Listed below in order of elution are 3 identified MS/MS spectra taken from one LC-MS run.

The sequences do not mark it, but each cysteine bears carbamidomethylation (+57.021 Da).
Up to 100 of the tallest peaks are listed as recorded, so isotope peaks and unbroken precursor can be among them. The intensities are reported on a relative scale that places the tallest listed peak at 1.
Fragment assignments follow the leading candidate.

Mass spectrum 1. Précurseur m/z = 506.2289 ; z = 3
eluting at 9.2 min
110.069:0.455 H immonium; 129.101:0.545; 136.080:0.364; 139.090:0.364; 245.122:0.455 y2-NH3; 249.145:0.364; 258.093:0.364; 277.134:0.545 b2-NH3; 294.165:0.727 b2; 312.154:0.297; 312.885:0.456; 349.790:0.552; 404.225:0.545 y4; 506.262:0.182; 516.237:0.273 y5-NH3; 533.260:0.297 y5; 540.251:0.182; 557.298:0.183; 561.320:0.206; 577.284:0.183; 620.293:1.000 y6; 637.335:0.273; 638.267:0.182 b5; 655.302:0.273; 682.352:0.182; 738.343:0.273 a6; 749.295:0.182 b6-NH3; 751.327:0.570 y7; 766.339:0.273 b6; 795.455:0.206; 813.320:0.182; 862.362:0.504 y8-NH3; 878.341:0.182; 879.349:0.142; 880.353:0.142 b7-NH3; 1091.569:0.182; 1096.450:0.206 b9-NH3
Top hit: RHPCSQMSEAASR, probability 90%
Formula: C58H97N23O21S2

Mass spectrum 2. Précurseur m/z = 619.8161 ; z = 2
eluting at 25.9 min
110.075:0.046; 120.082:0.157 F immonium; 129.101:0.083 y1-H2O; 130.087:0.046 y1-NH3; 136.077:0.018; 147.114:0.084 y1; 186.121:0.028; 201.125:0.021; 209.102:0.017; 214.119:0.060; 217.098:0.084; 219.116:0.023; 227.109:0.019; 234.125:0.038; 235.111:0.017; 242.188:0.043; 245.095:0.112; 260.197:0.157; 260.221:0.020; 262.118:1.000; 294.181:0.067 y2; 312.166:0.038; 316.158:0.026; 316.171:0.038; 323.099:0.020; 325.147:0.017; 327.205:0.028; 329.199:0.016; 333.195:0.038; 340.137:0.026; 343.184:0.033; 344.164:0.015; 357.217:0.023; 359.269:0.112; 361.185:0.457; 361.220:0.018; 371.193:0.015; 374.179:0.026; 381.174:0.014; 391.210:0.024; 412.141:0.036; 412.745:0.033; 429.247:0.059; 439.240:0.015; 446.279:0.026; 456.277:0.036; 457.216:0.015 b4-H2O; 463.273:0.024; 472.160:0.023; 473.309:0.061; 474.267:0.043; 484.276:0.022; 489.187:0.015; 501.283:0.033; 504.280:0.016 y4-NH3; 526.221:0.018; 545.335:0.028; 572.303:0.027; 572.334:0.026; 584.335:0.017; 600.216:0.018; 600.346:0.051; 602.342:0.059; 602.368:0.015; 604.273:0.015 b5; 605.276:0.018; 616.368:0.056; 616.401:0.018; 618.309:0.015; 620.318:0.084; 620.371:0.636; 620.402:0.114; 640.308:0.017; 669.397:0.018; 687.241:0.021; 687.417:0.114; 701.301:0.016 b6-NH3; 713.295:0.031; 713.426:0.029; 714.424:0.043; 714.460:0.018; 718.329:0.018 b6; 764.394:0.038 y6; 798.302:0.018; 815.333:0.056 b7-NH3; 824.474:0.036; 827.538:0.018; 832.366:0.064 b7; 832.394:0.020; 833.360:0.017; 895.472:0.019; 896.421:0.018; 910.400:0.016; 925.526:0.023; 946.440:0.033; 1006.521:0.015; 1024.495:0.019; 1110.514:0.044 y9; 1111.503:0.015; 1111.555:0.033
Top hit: KSQMENNIFK, probability 90%
Formula: C53H87N15O17S

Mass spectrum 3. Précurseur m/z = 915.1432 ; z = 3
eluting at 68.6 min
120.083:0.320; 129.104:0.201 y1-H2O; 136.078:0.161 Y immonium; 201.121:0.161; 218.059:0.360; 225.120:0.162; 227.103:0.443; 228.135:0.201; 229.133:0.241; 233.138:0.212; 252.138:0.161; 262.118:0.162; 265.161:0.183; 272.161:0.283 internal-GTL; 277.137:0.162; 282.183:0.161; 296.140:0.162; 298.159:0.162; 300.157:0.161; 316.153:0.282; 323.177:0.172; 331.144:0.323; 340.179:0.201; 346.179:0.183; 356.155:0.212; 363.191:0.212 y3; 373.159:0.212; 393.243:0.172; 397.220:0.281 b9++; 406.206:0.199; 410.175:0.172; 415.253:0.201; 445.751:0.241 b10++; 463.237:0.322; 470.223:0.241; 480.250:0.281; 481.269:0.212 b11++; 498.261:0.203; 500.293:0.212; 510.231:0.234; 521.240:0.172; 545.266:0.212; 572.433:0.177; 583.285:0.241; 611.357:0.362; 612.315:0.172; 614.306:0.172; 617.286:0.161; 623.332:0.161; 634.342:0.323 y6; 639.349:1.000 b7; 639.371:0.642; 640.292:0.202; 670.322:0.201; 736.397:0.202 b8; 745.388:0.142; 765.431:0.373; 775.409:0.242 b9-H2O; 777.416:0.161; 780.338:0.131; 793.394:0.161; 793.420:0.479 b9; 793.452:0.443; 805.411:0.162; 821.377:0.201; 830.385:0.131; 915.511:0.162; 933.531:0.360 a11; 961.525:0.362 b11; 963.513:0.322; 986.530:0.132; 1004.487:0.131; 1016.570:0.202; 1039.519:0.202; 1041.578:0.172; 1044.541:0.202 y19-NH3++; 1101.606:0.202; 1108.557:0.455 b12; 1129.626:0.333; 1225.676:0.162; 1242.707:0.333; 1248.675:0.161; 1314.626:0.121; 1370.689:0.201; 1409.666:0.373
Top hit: RGPGGTLPGPAM[+15.9949]LIPELCYLTGLTDK, probability 90%
Formula: C121H199N31O37S2

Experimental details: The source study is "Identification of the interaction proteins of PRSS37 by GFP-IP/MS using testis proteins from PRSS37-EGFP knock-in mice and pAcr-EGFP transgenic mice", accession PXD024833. The sample comes from Mus musculus. The sample: material: testis; genotype: pAcr-EGFP transgenic; extract: anti-GFP immunoprecipitation. Proteins were cut into peptides with trypsin. MS/MS acquired on TripleTOF 5600.